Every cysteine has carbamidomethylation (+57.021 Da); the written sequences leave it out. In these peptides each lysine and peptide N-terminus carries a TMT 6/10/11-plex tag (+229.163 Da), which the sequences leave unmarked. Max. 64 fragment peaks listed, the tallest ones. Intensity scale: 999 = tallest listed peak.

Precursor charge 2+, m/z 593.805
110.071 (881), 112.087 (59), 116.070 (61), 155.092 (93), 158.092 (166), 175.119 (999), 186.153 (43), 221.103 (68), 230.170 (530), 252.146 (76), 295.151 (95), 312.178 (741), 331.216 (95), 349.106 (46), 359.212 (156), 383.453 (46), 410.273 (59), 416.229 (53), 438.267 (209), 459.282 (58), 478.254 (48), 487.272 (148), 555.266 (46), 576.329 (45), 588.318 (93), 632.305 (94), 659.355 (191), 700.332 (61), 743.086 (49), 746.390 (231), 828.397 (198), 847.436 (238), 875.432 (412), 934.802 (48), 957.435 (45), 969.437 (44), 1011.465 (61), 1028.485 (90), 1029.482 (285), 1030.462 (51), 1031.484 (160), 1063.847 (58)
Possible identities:
1. EGATASEHR: almost certain, 99%
Modified residues: only the fixed ones
Explained intensity: 75%
Bonds covered: 8 of 8
From protein: Vascular endothelial growth factor receptor 3 (FLT4, P35916)
Location: 883-891
Organism: Homo sapiens
Observed mass: 1185.595 Da
Residues whose order the peaks leave open: none
Peak identities:
| m/z | ion |
|---|---|
| 110.071 | H immonium |
| 112.087 | R-NH3 immonium |
| 158.092 | y(1)-NH3 |
| 175.119 | y(1) |
| 230.170 | whole tag |
| 295.151 | y(2)-NH3 |
| 312.178 | y(2) |
| 331.216 | a(1) |
| 359.212 | b(1) |
| 416.229 | b(2) |
| 459.282 | a(3) |
| 487.272 | b(3) |
| 588.318 | b(4) |
| 659.355 | b(5) |
| 700.332 | y(6) |
| 746.390 | b(6) |
| 828.397 | y(8) |
| 847.436 | a(7) |
| 875.432 | b(7) |

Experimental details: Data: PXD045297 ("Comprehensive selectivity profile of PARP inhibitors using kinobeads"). The sample was taken from Homo sapiens. Lysate mix (HEK293, K-562, placenta, HepG2) incubated with kinobeads and inhibitor dose series (30 uM start, 5-fold dilution); TMT labelled, no offline fractionation, Orbitrap LC-MS/MS. Sample details: material: lysate mix of HEK293, K-562, HepG2 cells and placenta; method: kinobeads pull-down, TMT labelled. Proteolysis was carried out with trypsin.